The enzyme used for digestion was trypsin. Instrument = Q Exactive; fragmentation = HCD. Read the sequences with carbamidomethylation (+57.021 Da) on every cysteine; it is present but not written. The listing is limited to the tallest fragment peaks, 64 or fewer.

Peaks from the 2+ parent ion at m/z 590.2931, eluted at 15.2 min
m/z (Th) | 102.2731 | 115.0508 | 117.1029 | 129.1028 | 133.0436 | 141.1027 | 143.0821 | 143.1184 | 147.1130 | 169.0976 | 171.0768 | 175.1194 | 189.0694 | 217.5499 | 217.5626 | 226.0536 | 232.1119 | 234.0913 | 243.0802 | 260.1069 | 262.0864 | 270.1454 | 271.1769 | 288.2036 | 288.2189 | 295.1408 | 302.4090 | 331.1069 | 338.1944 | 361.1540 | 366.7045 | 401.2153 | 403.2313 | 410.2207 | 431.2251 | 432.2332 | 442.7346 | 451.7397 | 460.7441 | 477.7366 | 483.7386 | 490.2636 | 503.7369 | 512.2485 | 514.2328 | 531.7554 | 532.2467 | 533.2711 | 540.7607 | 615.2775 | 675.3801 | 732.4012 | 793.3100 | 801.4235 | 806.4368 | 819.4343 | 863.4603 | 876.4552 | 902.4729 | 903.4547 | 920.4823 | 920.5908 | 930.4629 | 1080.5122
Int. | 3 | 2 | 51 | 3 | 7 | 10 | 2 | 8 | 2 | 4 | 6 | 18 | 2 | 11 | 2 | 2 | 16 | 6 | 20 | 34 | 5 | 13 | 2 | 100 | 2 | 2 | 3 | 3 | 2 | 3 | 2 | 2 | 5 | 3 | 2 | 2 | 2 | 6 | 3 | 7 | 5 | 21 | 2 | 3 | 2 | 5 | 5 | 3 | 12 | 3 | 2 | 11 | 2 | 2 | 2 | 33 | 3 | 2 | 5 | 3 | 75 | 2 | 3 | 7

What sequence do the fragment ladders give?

The precursor at m/z 590.2931 with charge 2+ has a neutral mass of 1178.572 Da.

y series from the C-terminal end, starting value H2O + H+ (19.018):
y1 175.1194: +156.1016 = R
y2 288.2036: +113.0842 = L/I
y3 403.2313: +115.0277 = D
y4 490.2636: +87.0323 = S
y ion 732.4012: +242.1376 = tentatively E + L/I, or K + N, order unknown
y ion 819.4343: +87.0331 = S
y ion 920.4823: +101.0480 = T
y ion 1080.5122: +160.0299 = C(+57.02)
End of the y ladder to MH+: 99.07 = V

b-ion series, N-terminus onward, starting at 1.007 (a proton):
b2 260.1069: +259.0996 = tentatively C(+57.02) + V, or M + Q, order unknown
b3 361.1540: +101.0471 = T

Result: VCTS<gap 242.1376>SDLR, incomplete where a mass is shown. I and L are not distinguished.

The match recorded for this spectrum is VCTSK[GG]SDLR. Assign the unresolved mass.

242.1376 = K[GG] (calculated 242.138)
The whole peptide comes to 1178.571 Da, against 1178.572 measured.

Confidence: near certain
Labelled peaks: 175.1194 -> y1+, 288.2036 -> y2+, 403.2313 -> y3+, 490.2636 -> y4+, 732.4012 -> y5+, 366.7045 -> y5++, 819.4343 -> y6+, 410.2207 -> y6++, 920.4823 -> y7+, 460.7441 -> y7++, 1080.5122 -> y8+, 540.7607 -> y8++, 260.1069 -> b2+, 361.1540 -> b3+, 271.1769 -> y2-NH3+, 801.4235 -> y6-H2O+, 401.2153 -> y6-H2O++, 902.4729 -> y7-H2O+, 903.4547 -> y7-NH3+, 451.7397 -> y7-H2O++, 531.7554 -> y8-H2O++, 532.2467 -> y8-NH3++, 232.1119 -> a2+, 234.0913 -> internal CT-CO, 262.0864 -> internal CT, 431.2251 -> internal TSK[GG], 133.0436 -> Imm-C(cam)